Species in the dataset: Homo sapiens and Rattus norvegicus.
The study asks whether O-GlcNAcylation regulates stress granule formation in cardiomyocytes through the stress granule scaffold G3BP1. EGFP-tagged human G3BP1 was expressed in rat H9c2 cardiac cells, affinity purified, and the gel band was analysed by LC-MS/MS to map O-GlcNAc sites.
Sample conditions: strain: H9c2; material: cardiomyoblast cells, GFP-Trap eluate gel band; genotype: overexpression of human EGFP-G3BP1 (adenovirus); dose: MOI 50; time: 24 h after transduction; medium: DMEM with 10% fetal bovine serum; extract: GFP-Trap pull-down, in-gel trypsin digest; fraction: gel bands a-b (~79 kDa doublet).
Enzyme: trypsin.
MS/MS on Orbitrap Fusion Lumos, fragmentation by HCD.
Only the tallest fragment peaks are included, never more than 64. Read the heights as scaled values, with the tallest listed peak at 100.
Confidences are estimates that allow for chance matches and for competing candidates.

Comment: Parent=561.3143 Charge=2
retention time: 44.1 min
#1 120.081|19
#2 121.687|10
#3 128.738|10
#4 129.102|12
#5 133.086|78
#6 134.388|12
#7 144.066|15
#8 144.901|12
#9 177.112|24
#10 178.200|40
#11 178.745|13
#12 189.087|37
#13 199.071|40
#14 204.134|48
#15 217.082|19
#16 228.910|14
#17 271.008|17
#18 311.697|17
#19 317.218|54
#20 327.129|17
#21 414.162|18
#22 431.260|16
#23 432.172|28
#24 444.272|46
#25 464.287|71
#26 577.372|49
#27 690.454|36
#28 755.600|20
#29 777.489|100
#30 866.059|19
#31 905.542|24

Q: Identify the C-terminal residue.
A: Lysine (K).

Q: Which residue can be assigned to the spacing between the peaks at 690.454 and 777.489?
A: The observed gap, 87.035, agrees with the residue mass of serine (S), 87.032.

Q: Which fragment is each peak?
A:
  120.081 immonium F
  129.102 y1-H2O
  189.087 internal ES-CO
  199.071 b2-NH3
  204.134 y2
  217.082 internal ES
  317.218 y3
  327.129 b3-H2O
  414.162 b4-H2O
  432.172 b4
  464.287 y4
  577.372 y5
  690.454 y6
  777.489 y7

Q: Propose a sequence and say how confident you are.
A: NTESILFLGK
Certainty: confident, 99%